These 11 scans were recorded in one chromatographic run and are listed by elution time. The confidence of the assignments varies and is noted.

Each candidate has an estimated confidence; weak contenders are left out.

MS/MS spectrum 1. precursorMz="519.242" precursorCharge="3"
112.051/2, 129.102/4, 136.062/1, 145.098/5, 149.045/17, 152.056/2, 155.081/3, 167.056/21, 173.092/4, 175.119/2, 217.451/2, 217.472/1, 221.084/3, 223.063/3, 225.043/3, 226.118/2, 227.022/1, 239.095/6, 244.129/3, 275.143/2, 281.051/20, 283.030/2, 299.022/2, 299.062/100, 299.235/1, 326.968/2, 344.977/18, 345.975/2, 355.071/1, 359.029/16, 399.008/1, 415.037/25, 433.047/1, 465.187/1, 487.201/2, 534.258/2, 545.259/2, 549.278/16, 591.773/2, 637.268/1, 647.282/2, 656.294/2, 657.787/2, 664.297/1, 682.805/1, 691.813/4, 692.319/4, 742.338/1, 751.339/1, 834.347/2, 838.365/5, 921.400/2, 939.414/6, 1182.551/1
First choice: ATAEDKTSSDPNYR as its M+1 isotope
Probability correct: 99%
Elemental formula: C63H99N19O27
Monoisotopic mass: 1553.6958 Da
Source protein: Pectinesterase family (PBR_1877, D8DUX3)
Precursor neutral mass: 1554.704 Da (M+1 peak)
Assigned peaks: 175.119 y1+, 549.278 y4+, 275.143 y4++, 751.339 y6+, 838.365 y7+, 939.414 y8+, 534.258 y9++, 1182.551 y10+, 591.773 y10++, 656.294 y11++, 691.813 y12++, 742.338 y13++, 173.092 b2+, 244.129 b3+, 647.282 y5-NH3+, 921.400 y8-H2O+, 682.805 y12-H2O++, 155.081 b2-H2O+, 226.118 b3-H2O+, 145.098 a2+, 692.319 y12++ isotope

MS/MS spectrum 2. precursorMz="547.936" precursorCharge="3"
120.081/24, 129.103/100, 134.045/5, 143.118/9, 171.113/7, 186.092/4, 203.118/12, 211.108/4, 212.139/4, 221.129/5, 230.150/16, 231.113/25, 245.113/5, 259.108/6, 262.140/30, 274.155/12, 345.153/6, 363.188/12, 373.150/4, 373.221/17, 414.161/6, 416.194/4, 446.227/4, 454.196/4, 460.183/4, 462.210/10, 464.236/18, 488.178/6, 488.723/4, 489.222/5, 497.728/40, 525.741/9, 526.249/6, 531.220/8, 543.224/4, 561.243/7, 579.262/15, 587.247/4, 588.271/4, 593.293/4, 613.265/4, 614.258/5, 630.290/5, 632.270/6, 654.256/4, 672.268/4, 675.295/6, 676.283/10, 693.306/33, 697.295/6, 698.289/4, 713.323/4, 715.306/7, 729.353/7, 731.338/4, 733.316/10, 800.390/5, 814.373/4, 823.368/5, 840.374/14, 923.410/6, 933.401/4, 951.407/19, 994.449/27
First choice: KYTAEFTATTNHEK as its M+1 isotope
Probability correct: 60%
Precursor neutral mass: 1640.786 Da (M+1 peak)
Assigned peaks: 729.353 y6+, 800.390 y7+, 593.293 b5+, 129.103 y1-H2O+, 274.155 b2-H2O+, 120.081 immonium F

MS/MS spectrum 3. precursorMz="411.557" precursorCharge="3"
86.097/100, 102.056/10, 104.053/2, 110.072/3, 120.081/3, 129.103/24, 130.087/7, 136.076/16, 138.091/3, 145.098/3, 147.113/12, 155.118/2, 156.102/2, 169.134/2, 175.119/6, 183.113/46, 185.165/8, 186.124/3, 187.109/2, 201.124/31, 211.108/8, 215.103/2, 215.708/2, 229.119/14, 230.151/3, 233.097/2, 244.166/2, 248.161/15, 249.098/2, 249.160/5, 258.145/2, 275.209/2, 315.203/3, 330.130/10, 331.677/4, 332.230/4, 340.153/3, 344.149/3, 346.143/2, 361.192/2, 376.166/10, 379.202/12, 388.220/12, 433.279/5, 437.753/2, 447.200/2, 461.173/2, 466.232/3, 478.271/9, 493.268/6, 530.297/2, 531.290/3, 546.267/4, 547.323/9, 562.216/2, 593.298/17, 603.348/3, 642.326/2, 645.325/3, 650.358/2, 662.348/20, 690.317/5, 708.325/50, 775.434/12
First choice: EVEVLDNTGKK as its M+1 isotope
Probability correct: 99%
Elemental formula: C52H90N14O20
Monoisotopic mass: 1230.6456 Da
Source protein: Ribosome maturation factor RimP (rimP, D8DXI1)
Precursor neutral mass: 1231.649 Da (M+1 peak)
Assigned peaks: 147.113 y1+, 275.209 y2+, 332.230 y3+, 433.279 y4+, 547.323 y5+, 662.348 y6+, 331.677 y6++, 775.434 y7+, 388.220 y7++, 437.753 y8++, 229.119 b2+, 129.103 y1-H2O+, 130.087 y1-NH3+, 315.203 y3-NH3+, 530.297 y5-NH3+, 645.325 y6-NH3+, 493.268 y9-H2O++, 211.108 b2-H2O+, 340.153 b3-H2O+, 102.056 a1+, 201.124 a2+, 186.124 int(GK), 86.097 immonium L/I

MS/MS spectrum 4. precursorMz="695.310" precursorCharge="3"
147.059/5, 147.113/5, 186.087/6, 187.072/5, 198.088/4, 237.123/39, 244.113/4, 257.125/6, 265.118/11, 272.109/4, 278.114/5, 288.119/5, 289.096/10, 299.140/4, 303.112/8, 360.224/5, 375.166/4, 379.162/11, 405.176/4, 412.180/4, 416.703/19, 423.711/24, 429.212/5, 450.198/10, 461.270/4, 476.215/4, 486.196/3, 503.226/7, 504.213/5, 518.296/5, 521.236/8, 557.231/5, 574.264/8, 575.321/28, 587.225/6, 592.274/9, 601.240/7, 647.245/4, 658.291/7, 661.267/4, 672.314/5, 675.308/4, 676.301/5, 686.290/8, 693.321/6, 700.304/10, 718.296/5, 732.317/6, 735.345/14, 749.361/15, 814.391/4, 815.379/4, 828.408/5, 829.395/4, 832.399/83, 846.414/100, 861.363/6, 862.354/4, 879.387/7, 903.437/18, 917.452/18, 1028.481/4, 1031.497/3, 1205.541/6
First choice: TYNAAATGEC[+57.0215]QAPC[+71.0371]GGTNVK
Probability correct: 75%
Precursor neutral mass: 2082.908 Da
Assigned peaks: 147.113 y1+, 360.224 y3+, 461.270 y4+, 518.296 y5+, 749.361 y7+, 846.414 y8+, 423.711 y8++, 917.452 y9+, 1205.541 y11+, 265.118 b2+, 379.162 b3+, 450.198 b4+, 521.236 b5+, 592.274 b6+, 693.321 b7+, 879.387 b9+, 828.408 y8-H2O+, 829.395 y8-NH3+, 1028.481 y10-NH3+, 503.226 b5-H2O+, 504.213 b5-NH3+, 574.264 b6-H2O+, 675.308 b7-H2O+, 862.354 b9-NH3+, 237.123 a2+, 186.087 int(NA), 187.072 int(GE), 244.113 int(PC[+71.0371]-CO), 257.125 int(NAA), 272.109 int(PC[+71.0371]), 278.114 int(YN), 288.119 int(TGE), 289.096 int(C[+57.0215]Q), 601.240 int(PC[+71.0371]GGTN)

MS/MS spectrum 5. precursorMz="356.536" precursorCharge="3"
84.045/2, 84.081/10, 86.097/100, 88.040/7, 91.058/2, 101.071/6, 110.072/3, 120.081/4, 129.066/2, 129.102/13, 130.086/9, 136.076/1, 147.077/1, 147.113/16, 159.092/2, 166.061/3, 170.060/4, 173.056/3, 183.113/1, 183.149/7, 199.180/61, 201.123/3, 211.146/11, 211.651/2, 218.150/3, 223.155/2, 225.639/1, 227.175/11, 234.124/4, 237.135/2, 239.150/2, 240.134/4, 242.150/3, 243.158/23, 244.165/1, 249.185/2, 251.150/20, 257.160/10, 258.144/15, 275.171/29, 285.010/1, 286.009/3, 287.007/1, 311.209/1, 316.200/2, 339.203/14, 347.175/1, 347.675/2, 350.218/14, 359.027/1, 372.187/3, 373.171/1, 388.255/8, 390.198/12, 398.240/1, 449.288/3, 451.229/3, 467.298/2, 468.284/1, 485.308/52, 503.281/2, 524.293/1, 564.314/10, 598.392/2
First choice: LHVVDLDGAK as its M+1 isotope
Probability correct: 99%
Elemental formula: C47H79N13O15
Monoisotopic mass: 1065.5819 Da
Source protein: 1-(5-phosphoribosyl)-5-[(5-phosphoribosylamino)methylideneamino] imidazole-4-carboxamide isomerase (hisA, D8DY86)
Precursor neutral mass: 1066.586 Da (M+1 peak)
Assigned peaks: 147.113 y1+, 218.150 y2+, 275.171 y3+, 390.198 y4+, 503.281 y5+, 251.150 b2+, 350.218 b3+, 449.288 b4+, 564.314 b5+, 339.203 b6++, 129.102 y1-H2O+, 130.086 y1-NH3+, 201.123 y2-NH3+, 257.160 y3-H2O+, 258.144 y3-NH3+, 372.187 y4-H2O+, 373.171 y4-NH3+, 223.155 a2+, 101.071 int(GA-CO), 129.066 int(GA), 173.056 int(DG), 237.135 int(HV), 451.229 int(HVVD), 84.081 immonium K-NH3, 86.097 immonium L/I, 88.040 immonium D, 110.072 immonium H

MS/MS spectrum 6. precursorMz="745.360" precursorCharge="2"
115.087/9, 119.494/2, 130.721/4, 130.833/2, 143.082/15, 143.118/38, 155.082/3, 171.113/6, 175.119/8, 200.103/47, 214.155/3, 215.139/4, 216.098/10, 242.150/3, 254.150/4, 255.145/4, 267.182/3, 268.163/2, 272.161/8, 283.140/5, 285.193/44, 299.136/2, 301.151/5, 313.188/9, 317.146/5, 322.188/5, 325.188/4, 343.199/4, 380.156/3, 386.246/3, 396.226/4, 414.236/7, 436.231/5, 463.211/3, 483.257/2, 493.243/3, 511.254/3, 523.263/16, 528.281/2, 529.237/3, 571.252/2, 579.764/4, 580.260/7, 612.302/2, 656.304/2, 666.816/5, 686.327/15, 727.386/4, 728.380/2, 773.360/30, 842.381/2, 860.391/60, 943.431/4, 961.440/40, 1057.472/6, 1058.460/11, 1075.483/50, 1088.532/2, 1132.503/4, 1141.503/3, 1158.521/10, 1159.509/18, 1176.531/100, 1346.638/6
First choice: AAGITNTSSYSNFR as its M+1 isotope
Probability correct: 99%
Elemental formula: C63H97N19O23
Monoisotopic mass: 1487.7005 Da
Source protein: Alpha amylase, catalytic domain protein (PBR_0328, D8DXX9)
Precursor neutral mass: 1488.705 Da (M+1 peak)
Assigned peaks: 175.119 y1+, 322.188 y2+, 436.231 y3+, 523.263 y4+, 686.327 y5+, 773.360 y6+, 860.391 y7+, 961.440 y8+, 1075.483 y9+, 1176.531 y10+, 1346.638 y12+, 143.082 b2+, 200.103 b3+, 313.188 b4+, 414.236 b5+, 528.281 b6+, 842.381 y7-H2O+, 943.431 y8-H2O+, 1057.472 y9-H2O+, 1058.460 y9-NH3+, 529.237 y9-H2O++, 1158.521 y10-H2O+, 1159.509 y10-NH3+, 579.764 y10-H2O++, 580.260 y10-NH3++, 396.226 b5-H2O+, 511.254 b6-NH3+, 612.302 b7-NH3+, 115.087 a2+, 285.193 a4+, 143.118 int(GI-CO), 171.113 int(GI), 215.139 int(IT), 216.098 int(TN), 242.150 int(AGI), 254.150 int(GIT-H2O), 272.161 int(GIT), 299.136 int(TNT-H2O), 317.146 int(TNT), 343.199 int(AGIT)

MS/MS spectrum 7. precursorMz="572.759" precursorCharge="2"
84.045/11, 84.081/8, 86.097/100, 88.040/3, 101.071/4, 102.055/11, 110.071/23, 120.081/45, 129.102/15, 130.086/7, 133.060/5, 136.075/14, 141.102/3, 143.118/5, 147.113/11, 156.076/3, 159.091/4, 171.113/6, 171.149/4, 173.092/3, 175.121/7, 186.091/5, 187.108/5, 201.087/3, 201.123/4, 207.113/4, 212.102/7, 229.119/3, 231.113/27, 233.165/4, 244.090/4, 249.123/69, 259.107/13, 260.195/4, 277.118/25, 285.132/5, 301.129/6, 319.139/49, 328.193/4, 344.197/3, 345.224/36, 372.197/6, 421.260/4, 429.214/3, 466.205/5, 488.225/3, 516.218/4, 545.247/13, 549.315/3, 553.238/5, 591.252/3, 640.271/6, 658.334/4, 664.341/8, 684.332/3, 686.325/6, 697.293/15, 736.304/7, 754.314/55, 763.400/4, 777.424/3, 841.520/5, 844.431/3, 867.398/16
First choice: EFLGGSSFHY as its M+1 isotope
Probability correct: 99%
Elemental formula: C54H70N12O16
Monoisotopic mass: 1142.5033 Da
Source protein: Phosphoribulokinase family protein (PBR_0541, D8DZS6)
Precursor neutral mass: 1143.503 Da (M+1 peak)
Assigned peaks: 319.139 y2+, 466.205 y3+, 553.238 y4+, 640.271 y5+, 697.293 y6+, 754.314 y7+, 867.398 y8+, 277.118 b2+, 301.129 y2-H2O+, 736.304 y7-H2O+, 259.107 b2-H2O+, 429.214 b4-H2O+, 102.055 a1+, 249.123 a2+, 143.118 int(LG-CO), 171.113 int(LG), 285.132 int(FH), 84.045 immonium E-H2O, 86.097 immonium L/I, 110.071 immonium H, 120.081 immonium F, 136.075 immonium Y

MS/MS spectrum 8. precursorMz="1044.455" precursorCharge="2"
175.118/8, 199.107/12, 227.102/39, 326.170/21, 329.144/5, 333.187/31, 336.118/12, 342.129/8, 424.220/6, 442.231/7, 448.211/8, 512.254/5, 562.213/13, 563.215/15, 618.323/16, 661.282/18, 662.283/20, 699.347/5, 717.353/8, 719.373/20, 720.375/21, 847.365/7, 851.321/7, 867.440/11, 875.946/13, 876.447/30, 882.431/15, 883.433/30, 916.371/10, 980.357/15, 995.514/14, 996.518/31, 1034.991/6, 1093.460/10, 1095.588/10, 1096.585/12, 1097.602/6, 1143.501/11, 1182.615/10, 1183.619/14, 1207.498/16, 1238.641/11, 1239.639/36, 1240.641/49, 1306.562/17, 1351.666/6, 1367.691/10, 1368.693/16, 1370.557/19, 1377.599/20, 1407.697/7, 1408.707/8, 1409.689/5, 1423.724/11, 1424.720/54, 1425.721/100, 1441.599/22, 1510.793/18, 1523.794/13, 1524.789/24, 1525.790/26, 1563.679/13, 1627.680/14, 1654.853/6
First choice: TGTSLWAYNIEENGNM[+15.9949]DR as its M+1 isotope
Probability correct: 90%
Elemental formula: C87H131N25O33S
Monoisotopic mass: 2085.9062 Da
Source protein: TonB-dependent siderophore receptor (PBR_0438, D8DUF8)
Precursor neutral mass: 2086.895 Da (M+1 peak)
Assigned peaks: 175.118 y1+, 851.321 y7+, 980.357 y8+, 1093.460 y9+, 1207.498 y10+, 1370.557 y11+, 1441.599 y12+, 1627.680 y13+, 717.353 b7+, 916.371 y8-CH4SO+, 1143.501 y10-CH4SO+, 1306.562 y11-CH4SO+, 1377.599 y12-CH4SO+, 1563.679 y13-CH4SO+, 329.144 b4-H2O+, 442.231 b5-H2O+, 699.347 b7-H2O+

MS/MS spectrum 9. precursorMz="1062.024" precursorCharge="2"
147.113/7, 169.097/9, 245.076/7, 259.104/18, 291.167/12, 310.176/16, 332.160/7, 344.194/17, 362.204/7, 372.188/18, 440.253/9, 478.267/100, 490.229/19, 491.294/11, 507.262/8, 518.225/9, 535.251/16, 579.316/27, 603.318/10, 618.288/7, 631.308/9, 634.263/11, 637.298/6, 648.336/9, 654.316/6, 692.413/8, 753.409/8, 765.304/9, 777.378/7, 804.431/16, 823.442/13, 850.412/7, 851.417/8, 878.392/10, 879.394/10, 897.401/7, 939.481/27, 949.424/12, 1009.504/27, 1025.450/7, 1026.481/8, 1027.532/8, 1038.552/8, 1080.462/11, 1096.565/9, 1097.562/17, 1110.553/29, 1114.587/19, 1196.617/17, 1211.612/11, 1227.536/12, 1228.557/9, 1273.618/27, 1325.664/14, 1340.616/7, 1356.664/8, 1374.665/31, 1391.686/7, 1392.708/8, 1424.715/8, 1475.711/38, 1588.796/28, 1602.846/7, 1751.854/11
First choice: PAVNSTEVEGTVGEYVTVSGK
Probability correct: 90%
Elemental formula: C91H147N23O35
Monoisotopic mass: 2122.0430 Da
Source protein: Putative polygalacturonase (PBR_0366, D8DY17)
Precursor neutral mass: 2122.033 Da
Peptide ends: one end was not made by the enzyme
Assigned peaks: 147.113 y1+, 291.167 y3+, 753.409 y7+, 939.481 y9+, 1038.552 y10+, 1196.617 y12+, 1325.664 y13+, 1424.715 y14+, 169.097 b2+

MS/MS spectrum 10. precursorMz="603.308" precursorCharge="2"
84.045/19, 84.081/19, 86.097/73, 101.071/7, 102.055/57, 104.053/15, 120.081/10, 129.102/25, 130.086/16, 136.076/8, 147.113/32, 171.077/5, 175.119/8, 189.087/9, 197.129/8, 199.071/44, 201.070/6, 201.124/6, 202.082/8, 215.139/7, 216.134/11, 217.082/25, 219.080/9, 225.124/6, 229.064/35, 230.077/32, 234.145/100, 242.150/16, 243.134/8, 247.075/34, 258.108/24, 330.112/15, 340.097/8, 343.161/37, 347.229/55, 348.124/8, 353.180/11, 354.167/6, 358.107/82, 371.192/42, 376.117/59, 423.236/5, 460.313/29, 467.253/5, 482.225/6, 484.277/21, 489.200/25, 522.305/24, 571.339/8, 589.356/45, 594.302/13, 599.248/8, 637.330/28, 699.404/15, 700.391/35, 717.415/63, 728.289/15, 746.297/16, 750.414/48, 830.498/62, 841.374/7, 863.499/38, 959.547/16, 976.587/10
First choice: [+27.9949]-MSELQEIISK
Probability correct: 75%
Next best: MS[+27.9949]ELQEIISK, probability 15%
Source protein: Probable periplasmic serine endoprotease DegP-like (htrA, D8DWJ3)
Precursor neutral mass: 1204.601 Da
Assigned peaks for the first candidate: 147.113 y1+, 234.145 y2+, 347.229 y3+, 460.313 y4+, 589.356 y5+, 717.415 y6+, 830.498 y7+, 959.547 y8+, 247.075 b2+, 376.117 b3+, 489.200 b4+, 746.297 b6+, 129.102 y1-H2O+, 130.086 y1-NH3+, 216.134 y2-H2O+, 699.404 y6-H2O+, 700.391 y6-NH3+, 229.064 b2-H2O+, 358.107 b3-H2O+, 599.248 b5-H2O+, 728.289 b6-H2O+, 841.374 b7-H2O+, 219.080 a2+, 348.124 a3+, 594.302 p-H2O++, 189.087 int(SE-CO), 199.071 int(SE-H2O), 201.124 int(IS), 215.139 int(EL-CO), 217.082 int(SE), 225.124 int(EL-H2O), 242.150 int(LQ), 243.134 int(EL), 258.108 int(QE), 353.180 int(ELQ-H2O), 371.192 int(ELQ), 484.277 int(LQEI), 84.045 immonium E-H2O, 84.081 immonium K-NH3, 86.097 immonium L/I, 101.071 immonium Q, 102.055 immonium E, 104.053 immonium M

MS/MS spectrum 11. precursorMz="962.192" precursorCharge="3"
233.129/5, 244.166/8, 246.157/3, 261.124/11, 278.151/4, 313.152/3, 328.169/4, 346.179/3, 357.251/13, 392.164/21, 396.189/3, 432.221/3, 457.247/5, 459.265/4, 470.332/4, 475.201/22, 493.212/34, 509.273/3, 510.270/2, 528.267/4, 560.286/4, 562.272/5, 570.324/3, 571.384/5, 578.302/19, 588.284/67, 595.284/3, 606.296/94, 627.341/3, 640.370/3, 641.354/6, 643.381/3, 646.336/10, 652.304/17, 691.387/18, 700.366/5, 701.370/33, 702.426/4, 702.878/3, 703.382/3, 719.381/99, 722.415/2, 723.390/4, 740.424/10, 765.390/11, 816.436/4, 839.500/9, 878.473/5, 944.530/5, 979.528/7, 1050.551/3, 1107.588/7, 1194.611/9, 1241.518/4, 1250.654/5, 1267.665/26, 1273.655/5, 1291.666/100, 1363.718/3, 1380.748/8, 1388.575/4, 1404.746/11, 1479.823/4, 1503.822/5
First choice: LGSNGVIVVANGGEIVIPSGATLLGYGEAR as its M+1 isotope
Probability correct: 99%
Elemental formula: C127H211N35O41
Monoisotopic mass: 2882.5502 Da
Source protein: Putative outer membrane protein (PBR_0630, D8DZM3)
Precursor neutral mass: 2883.554 Da (M+1 peak)
Assigned peaks: 246.157 y2+, 432.221 y4+, 595.284 y5+, 652.304 y6+, 765.390 y7+, 878.473 y8+, 979.528 y9+, 1050.551 y10+, 1107.588 y11+, 1194.611 y12+, 1291.666 y13+, 646.336 y13++, 1404.746 y14+, 702.878 y14++, 1503.822 y15+, 641.354 b7+, 740.424 b8+, 839.500 b9+, 1267.665 b14+, 1380.748 b15+, 1479.823 b16+, 1273.655 y13-H2O+, 510.270 b6-H2O+, 722.415 b8-H2O+, 1250.654 b14-NH3+, 1363.718 b15-NH3+, 313.152 int(PSGA), 703.382 y14++ isotope

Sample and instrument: The sample was sourced from Segatella baroniae B14. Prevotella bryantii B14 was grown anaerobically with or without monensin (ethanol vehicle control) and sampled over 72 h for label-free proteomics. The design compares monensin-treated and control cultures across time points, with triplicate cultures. The sample: strain: B14; material: cells; medium: M2-B. Digestion: trypsin. For these measurements the instrument was Q Exactive HF and fragmentation was done by HCD.